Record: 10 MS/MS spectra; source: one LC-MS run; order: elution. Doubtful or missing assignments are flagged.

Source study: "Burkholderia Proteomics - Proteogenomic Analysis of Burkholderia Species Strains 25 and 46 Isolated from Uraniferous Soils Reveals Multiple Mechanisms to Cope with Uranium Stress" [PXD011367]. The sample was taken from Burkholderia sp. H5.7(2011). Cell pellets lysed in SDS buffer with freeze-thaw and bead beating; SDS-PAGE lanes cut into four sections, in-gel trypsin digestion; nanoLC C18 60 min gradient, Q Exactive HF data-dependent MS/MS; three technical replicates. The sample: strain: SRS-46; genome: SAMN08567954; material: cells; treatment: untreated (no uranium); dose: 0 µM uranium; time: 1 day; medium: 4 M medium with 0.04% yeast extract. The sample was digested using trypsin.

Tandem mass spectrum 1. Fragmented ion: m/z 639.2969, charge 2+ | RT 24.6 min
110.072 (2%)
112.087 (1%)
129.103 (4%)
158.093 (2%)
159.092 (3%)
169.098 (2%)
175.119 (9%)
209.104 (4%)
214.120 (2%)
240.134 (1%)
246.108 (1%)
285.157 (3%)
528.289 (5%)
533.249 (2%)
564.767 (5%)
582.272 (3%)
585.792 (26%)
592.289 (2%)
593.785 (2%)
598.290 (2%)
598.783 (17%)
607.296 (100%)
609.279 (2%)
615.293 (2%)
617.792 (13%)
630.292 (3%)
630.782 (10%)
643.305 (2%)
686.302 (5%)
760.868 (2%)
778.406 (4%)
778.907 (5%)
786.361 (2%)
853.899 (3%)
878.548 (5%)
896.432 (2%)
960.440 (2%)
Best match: [+43.0058]-AWNRDQM[+15.9949]AAR - 40%
Assigned peaks:
ion	m/z
y1	175.119
y5	592.289
y9 2+	582.272
b5	686.302
y1-NH3	158.093
y5-CH4SO	528.289
y8-NH3	960.440
precursor-CH4SO 2+	607.296
precursor-H2O 2+	630.292
precursor-NH3 2+	630.782
Imm-R-NH3	112.087
Imm-W	159.092

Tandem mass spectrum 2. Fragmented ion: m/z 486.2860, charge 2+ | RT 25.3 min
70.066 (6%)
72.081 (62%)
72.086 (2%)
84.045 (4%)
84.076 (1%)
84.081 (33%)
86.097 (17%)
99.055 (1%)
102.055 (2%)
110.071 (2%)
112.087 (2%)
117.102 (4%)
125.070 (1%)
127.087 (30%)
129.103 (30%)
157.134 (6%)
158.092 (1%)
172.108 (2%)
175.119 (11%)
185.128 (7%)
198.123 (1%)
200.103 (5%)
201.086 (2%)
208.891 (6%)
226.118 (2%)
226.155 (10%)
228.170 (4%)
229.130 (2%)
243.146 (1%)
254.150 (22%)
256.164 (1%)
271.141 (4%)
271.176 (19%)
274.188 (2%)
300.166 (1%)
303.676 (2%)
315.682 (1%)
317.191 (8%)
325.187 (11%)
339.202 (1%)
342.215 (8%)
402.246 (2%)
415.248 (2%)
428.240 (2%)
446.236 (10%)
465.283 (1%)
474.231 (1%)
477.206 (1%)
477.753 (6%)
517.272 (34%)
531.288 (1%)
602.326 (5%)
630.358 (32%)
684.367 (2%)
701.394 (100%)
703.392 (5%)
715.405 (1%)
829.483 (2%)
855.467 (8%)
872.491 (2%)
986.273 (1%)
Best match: VK[+43.0058]ALAEAAR - 75%; or [+43.0058]-VKALAEAAR - 15%
Assigned peaks, taking the likeliest candidate:
ion	m/z
y1	175.119
y3	317.191
y4	446.236
y5	517.272
y6	630.358
y6 2+	315.682
y7	701.394
y8	872.491
b2	271.176
b3	342.215
y1-NH3	158.092
y2-NH3	229.130
y3-NH3	300.166
y7-NH3	684.367
y8-NH3	855.467
y8-NH3 2+	428.240
b2-NH3	254.150
b3-NH3	325.187
int AL-CO	157.134
int AL	185.128
int AE	201.086
int K[+43.0058]A	243.146
int ALA	256.164
Imm-V	72.081
Imm-E-H2O	84.045
Imm-L/I	86.097
Imm-E	102.055
Imm-R-NH3	112.087

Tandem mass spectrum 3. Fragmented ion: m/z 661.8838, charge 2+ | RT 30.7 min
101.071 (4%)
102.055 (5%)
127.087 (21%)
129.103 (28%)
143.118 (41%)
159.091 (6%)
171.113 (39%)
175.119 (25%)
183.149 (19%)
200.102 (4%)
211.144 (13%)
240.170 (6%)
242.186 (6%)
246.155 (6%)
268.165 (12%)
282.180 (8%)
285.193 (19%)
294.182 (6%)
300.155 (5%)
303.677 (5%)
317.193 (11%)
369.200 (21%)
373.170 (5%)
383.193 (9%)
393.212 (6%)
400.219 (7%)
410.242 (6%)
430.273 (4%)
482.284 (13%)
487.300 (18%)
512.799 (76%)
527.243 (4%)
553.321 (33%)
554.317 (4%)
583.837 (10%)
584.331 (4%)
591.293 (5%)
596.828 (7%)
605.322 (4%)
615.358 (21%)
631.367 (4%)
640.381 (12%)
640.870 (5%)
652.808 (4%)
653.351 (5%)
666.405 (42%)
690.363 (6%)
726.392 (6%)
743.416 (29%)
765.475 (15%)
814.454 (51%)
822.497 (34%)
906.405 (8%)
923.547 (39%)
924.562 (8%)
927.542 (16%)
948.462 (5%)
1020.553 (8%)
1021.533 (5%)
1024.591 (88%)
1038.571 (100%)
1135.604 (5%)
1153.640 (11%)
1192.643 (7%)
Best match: IK[+43.0058]DTGVIALGHR - 50%; or [+43.0058]-IKDTGVIALGHR - 30%
Assigned peaks, taking the likeliest candidate:
ion	m/z
y1	175.119
y3	369.200
y4	482.284
y5	553.321
y6	666.405
y7	765.475
y8	822.497
y9	923.547
y10	1038.571
b2	285.193
b3	400.219
y10-H2O	1020.553
y11-NH3	1192.643
y11-NH3 2+	596.828
b2-NH3	268.165
b3-NH3	383.193
int DTGV	373.170

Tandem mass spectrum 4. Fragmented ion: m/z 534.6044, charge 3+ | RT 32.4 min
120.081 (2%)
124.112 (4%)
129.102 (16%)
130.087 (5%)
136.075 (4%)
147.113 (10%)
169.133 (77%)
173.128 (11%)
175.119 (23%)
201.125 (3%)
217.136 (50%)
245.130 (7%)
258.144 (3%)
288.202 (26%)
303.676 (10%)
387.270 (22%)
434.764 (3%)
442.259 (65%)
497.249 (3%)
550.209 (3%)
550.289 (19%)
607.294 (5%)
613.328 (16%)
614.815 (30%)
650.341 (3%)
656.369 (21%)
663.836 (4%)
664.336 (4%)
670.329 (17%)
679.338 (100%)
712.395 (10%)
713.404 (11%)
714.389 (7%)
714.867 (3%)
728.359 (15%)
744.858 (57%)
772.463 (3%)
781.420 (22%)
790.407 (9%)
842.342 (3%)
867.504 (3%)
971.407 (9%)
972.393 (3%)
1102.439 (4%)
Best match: LMEET[+27.9949]DAKPGDIVR - 85%
Assigned peaks:
ion	m/z
y1	175.119
y3	387.270
y6	656.369
y10 2+	550.289
y11 2+	614.815
y12 2+	679.338
y13 2+	744.858
b2	245.130
y12-H2O 2+	670.329
a2	217.136

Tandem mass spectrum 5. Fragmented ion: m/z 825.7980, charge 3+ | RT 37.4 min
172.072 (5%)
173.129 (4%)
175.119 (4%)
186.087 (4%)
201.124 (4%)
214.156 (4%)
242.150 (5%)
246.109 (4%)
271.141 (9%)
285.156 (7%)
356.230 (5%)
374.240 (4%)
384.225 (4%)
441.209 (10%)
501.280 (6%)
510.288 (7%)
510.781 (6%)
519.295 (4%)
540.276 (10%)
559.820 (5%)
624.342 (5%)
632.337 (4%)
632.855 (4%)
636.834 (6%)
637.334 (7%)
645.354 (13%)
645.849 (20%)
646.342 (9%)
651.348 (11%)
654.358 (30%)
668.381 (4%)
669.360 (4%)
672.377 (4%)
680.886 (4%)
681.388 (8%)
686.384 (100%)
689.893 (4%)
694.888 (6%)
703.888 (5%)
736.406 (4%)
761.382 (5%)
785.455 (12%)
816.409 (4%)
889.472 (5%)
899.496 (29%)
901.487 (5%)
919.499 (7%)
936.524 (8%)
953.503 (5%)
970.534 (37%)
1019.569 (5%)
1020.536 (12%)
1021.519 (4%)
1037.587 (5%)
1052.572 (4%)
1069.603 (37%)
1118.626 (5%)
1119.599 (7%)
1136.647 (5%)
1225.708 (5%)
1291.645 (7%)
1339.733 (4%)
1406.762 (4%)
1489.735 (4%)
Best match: [+43.0058]-QLVSHKSITVNGVVANVPSQQVK - 65%; or QLVSHK[+43.0058]SITVNGVVANVPSQQVK - 25%
Assigned peaks, taking the likeliest candidate:
ion	m/z
y3	374.240
y6	686.384
y7	785.455
y8	899.496
y9	970.534
y10	1069.603
y13	1339.733
b1	172.072
b2	285.156
b3	384.225
b6	736.406
b8	936.524
b9 2+	519.295
b10	1136.647
b12 2+	654.358
b13 2+	703.888
y6-H2O	668.381
y6-NH3	669.360
y9-NH3	953.503
y10-NH3	1052.572
b8-NH3	919.499
b9-H2O	1019.569
b9-H2O 2+	510.288
b9-NH3 2+	510.781
b10-H2O	1118.626
b10-H2O 2+	559.820
b12-H2O 2+	645.354
b12-NH3 2+	645.849
b13-H2O 2+	694.888
a3	356.230
int SI-CO	173.129
int AN	186.087
int SI	201.124
int VNG	271.141
int PSQQ	441.209
int PSQQV	540.276

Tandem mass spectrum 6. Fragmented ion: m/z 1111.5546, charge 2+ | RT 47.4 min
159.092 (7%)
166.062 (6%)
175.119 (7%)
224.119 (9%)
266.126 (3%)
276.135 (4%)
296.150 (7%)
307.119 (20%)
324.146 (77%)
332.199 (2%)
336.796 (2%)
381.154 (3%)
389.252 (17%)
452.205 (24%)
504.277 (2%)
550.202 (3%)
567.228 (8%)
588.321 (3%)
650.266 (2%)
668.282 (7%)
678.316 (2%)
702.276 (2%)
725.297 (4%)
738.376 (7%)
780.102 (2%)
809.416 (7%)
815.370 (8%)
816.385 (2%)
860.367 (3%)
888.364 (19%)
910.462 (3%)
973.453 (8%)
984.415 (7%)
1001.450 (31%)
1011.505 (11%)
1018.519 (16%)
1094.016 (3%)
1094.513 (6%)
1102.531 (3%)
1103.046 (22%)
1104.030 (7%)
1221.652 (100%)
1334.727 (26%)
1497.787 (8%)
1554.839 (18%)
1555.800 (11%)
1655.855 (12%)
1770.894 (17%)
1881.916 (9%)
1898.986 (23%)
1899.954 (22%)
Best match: no reliable match

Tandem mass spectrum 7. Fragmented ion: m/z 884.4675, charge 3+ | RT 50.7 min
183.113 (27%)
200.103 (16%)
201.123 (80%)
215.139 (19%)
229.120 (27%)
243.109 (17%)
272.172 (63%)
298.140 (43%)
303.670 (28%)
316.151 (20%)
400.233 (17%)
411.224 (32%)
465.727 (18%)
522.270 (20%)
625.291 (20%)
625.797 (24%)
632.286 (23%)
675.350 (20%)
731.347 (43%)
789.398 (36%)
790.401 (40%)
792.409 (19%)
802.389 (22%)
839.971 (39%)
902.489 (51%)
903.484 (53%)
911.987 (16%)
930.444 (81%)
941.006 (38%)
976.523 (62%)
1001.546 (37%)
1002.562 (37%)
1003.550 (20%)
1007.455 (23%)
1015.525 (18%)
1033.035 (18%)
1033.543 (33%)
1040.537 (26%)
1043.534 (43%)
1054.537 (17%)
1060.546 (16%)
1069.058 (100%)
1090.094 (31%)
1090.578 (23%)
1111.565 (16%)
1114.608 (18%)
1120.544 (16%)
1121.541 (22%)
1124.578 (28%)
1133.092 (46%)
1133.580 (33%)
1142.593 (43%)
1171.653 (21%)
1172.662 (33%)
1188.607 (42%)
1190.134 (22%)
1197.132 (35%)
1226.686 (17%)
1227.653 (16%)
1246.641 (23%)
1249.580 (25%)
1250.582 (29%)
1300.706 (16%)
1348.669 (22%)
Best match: EIQQDHNAALEVEGIVINQFQPR at M+3 - 90%
Assigned peaks:
ion	m/z
y2	272.172
y3	400.233
y5	675.350
y6	789.398
y7	902.489
y8	1001.546
y10	1171.653
y11	1300.706
b9	1007.455
b10	1120.544
b11	1249.580
b11 2+	625.291
b12	1348.669
y17-NH3 2+	941.006
a2	215.139
b11 2+ isotope	625.797
y6 isotope	790.401
b10 isotope	1121.541
y10 isotope	1172.662
b11 isotope	1250.582

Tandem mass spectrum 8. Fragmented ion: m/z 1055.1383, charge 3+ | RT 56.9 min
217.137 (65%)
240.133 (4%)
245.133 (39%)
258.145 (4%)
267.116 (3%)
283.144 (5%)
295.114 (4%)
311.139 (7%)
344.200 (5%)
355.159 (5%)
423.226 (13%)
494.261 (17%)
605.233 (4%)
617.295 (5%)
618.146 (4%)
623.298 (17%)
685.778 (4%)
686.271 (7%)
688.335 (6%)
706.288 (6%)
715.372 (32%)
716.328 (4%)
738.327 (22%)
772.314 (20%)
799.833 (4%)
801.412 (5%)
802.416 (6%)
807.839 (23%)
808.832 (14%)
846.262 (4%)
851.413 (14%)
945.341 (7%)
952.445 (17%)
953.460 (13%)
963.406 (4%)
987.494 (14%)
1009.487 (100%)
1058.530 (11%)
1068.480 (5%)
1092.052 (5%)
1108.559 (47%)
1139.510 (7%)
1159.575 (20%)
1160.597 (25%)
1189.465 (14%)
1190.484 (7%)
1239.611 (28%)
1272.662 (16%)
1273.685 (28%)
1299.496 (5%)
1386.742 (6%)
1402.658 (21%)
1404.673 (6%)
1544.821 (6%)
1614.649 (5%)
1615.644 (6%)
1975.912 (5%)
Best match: MIVDGEC[+57.0215]DH[+15.9949]LPEQAFYMVGTIDEAFEK at M+3 - 50%; or MIVDGEC[+57.0215]DHLP[+15.9949]EQAFYMVGTIDEAFEK at M+3 - 35%
Assigned peaks, taking the likeliest candidate:
ion	m/z
y3	423.226
y4	494.261
y5	623.298
y6	738.327
y7	851.413
y8	952.445
y9	1009.487
y10	1108.559
y11	1239.611
y12	1402.658
b2	245.133
b3	344.200
y2-H2O	258.145
a2	217.137
int YM-CO	267.116
int FY-CO	283.144
int YM	295.114
int FY	311.139
int PEQ	355.159

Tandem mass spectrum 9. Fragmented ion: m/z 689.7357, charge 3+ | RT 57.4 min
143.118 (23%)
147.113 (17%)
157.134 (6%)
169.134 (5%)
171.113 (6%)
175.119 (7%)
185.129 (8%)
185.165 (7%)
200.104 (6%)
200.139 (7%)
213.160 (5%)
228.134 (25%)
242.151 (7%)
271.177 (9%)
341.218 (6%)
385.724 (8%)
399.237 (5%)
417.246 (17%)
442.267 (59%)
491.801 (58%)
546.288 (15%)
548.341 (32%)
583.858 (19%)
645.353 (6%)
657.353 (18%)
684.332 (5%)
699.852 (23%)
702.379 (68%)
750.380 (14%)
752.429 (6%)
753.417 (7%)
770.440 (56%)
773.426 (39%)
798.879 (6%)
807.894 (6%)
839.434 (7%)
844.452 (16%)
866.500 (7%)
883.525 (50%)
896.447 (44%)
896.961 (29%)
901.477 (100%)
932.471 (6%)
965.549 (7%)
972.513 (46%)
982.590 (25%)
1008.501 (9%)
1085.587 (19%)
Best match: [+43.0058]-KVSLADLIVLAGAAGVEQAAK - 75%; or K[+43.0058]VSLADLIVLAGAAGVEQAAK - 10%
Assigned peaks, taking the likeliest candidate:
ion	m/z
y1	147.113
y4	417.246
y5	546.288
y6	645.353
y7	702.379
y9	844.452
y10	901.477
y11	972.513
y12	1085.587
b2	271.177
b6	657.353
b7	770.440
b7 2+	385.724
b8	883.525
b8 2+	442.267
b9	982.590
b9 2+	491.801
b10 2+	548.341
b11 2+	583.858
y2-H2O	200.139
y4-H2O	399.237
b7-H2O	752.429
b7-NH3	753.417
b8-NH3	866.500
int LA-CO	157.134
int LA	185.129
int IV-CO	185.165
int QA	200.104
int IV	213.160
int AGV	228.134
int LAG	242.151
int VLAG	341.218

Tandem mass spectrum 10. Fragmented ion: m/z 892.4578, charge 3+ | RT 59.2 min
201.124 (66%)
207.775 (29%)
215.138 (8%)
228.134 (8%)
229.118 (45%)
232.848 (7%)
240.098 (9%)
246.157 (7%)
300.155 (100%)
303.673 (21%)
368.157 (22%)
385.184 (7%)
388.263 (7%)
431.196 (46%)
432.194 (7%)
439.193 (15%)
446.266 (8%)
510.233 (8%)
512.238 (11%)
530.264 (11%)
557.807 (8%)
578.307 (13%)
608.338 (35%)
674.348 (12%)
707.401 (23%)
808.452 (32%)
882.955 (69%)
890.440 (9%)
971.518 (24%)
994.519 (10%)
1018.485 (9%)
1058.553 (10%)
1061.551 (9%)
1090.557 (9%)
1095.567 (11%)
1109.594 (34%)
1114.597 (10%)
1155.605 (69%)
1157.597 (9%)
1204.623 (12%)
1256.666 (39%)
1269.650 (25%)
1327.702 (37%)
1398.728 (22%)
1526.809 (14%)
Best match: DIAMVFQDALTSLNPSYTVGYQIK at M+1 - 98%
Assigned peaks:
ion	m/z
y5	608.338
y6	707.401
y7	808.452
y8	971.518
y9	1058.553
y10	1155.605
y10 2+	578.307
y11	1269.650
b2	229.118
b3	300.155
b4	431.196
b5	530.264
a2	201.124
int LT	215.138
int LN	228.134